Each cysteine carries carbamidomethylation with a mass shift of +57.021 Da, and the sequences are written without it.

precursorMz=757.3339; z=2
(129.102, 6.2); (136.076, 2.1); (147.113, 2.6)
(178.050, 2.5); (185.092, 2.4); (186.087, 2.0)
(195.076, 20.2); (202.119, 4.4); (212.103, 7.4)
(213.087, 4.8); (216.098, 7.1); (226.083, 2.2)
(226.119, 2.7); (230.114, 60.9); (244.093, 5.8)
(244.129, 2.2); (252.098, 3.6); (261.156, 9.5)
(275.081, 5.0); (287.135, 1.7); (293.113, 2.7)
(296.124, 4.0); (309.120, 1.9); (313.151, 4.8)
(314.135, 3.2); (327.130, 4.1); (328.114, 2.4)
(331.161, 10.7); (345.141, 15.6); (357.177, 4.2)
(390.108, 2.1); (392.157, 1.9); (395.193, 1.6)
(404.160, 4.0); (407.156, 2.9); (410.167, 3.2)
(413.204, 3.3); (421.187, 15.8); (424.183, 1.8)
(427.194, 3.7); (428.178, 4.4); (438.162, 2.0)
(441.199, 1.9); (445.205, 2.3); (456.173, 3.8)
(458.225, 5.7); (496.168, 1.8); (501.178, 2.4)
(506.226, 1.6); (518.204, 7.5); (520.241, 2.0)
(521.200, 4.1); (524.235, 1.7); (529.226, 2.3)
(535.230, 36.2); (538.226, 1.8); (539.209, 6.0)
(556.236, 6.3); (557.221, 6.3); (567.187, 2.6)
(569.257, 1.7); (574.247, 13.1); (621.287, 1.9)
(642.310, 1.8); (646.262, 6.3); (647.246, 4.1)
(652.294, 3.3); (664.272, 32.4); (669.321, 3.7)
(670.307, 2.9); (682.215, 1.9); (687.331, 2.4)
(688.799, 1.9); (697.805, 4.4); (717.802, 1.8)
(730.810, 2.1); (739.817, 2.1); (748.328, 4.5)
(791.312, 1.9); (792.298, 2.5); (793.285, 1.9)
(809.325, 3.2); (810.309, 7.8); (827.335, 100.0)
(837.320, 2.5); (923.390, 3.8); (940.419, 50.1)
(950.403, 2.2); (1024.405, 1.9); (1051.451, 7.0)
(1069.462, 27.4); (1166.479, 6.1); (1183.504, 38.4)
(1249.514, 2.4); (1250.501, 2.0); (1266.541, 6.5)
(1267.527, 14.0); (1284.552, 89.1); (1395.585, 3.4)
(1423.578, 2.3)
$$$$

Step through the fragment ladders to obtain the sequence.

Converting the precursor at m/z 757.3339 (2+) to neutral mass gives 1512.653 Da.

Stepping through the y ions from the C-terminus, beginning from water plus a proton (19.018):
y1 147.113: +128.095 = K
y2 261.156: +114.043 = N
y3 421.187: +160.031 = C(+57.02)
y4 535.230: +114.043 = N
y5 664.272: +129.042 = E
y6 827.335: +163.063 = Y
y7 940.419: +113.084 = L/I
y8 1069.462: +129.043 = E
y9 1183.504: +114.042 = N
y10 1284.552: +101.048 = T
The last y ion falls 229.11 short of MH+, which corresponds to a gap (could be Q + T, in either order)

b series (read from the N-terminus; start 1.007, a proton):
b2 230.114: +229.107 = a gap (could be Q + T, in either order)
b3 331.161: +101.047 = T
b4 445.205: +114.044 = N
b5 574.247: +129.042 = E
b6 687.331: +113.084 = L/I

Sequence with mass gaps: [229.107]TNELYENCNK. Each L may be isoleucine.

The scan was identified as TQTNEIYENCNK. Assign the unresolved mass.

229.107 = TQ (calculated 229.106)
Calculated mass 1512.651 Da; observed 1512.653 Da.

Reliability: 99%
Annotated peaks:
ion	m/z
y1-H2O	129.102
imm. Y	136.076
y1	147.113
a2	202.119
b2-H2O	212.103
b2-NH3	213.087
internal TN	216.098
internal NE-H2O	226.083
b2	230.114
internal NE	244.093
y2-NH3	244.129
y2	261.156
internal NC	275.081
internal YE	293.113
b3-H2O	313.151
b3-NH3	314.135
internal TNE-H2O	327.130
b3	331.161
internal TNE	345.141
internal NEI	357.177
y3-NH3	404.160
internal YEN	407.156
y3	421.187
b4-H2O	427.194
b4-NH3	428.178
b4	445.205
internal TNEI	458.225
y4-NH3	518.204
internal NEIY	520.241
y4	535.230
b5-H2O	556.236
b5-NH3	557.221
internal YENC	567.187
b5	574.247
y5-H2O	646.262
y5-NH3	647.246
y5	664.272
b6-H2O	669.321
b6-NH3	670.307
b6	687.331
y11-H2O(2+)	697.805
prec-H2O(2+)	748.328
y6-H2O	809.325
y6-NH3	810.309
y6	827.335
y7-NH3	923.390
y7	940.419
y8-H2O	1051.451
y8	1069.462
y9-NH3	1166.479
y9	1183.504
y10-H2O	1266.541
y10-NH3	1267.527
y10	1284.552
y11-NH3	1395.585